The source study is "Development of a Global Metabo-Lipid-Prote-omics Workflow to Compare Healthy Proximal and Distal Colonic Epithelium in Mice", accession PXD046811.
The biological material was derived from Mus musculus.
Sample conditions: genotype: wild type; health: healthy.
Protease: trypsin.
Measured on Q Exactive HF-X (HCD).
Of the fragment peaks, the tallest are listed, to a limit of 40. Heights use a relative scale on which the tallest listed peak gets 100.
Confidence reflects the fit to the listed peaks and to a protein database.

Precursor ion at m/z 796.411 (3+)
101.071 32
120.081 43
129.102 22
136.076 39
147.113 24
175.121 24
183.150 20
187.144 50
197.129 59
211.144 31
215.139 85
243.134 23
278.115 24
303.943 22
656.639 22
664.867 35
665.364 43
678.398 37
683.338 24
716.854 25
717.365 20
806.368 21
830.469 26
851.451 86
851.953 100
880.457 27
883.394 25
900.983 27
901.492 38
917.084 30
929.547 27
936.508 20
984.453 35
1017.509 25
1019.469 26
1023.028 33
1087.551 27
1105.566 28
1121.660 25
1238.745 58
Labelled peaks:
y1 175.12
y6 678.40
y8 880.46
y9 1017.51
y14^2 716.85
y17^2 851.45
y18^2 900.98
y19^2 936.51
b2 215.14
b2-H2O 197.13
a2 187.14
imm(F) 120.08
y17^2+i 851.95
y18^2+i 901.49
Top candidate: ITEGDAVIGVASSGLHSN[Deamidated]GFSLVR - probable
Mods: deamidation on N18
Chemical formula: C103H167N29O36
Backbone bonds with an ion: 9 of 23
Protein match: Trifunctional purine biosynthetic protein adenosine-3 (Gart, Q64737)
Position in protein: 605-628
Residues whose order the peaks leave open: I1-T2, E3-D5, I8-V10, A11-L15, S17-N18, G19-V23